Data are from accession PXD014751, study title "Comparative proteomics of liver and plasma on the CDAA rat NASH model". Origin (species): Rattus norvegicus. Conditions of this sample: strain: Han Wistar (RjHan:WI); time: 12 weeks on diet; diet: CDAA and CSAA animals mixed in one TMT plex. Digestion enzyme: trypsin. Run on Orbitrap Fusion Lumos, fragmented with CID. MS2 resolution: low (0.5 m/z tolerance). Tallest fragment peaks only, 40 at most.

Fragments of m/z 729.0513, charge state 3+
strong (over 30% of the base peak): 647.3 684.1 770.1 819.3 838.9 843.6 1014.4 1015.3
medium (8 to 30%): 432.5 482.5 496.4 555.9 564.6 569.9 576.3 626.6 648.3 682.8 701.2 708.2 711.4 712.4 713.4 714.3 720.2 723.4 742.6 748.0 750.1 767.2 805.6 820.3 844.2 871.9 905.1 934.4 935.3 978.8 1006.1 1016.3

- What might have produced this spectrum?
  [TMT6plex]-FK[TMT6plex]EQFLDGDAWTNR
Estimated confidence: 99%
Alternatives: none found

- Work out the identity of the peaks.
  770.1 b9(2+), 684.1 b7(2+), 647.3 y5, 819.3 y7, 723.4 precursor-H2O(3+), 805.6 b10(2+), 569.9 b5(2+), 1006.1 b13(2+), 626.6 b6(2+), 496.4 b4(2+), 648.3 y5+i, 820.3 y7+i, 712.4 b8(2+), 934.4 y8, 432.5 b3(2+), 576.3 y4, 905.1 y13(2+)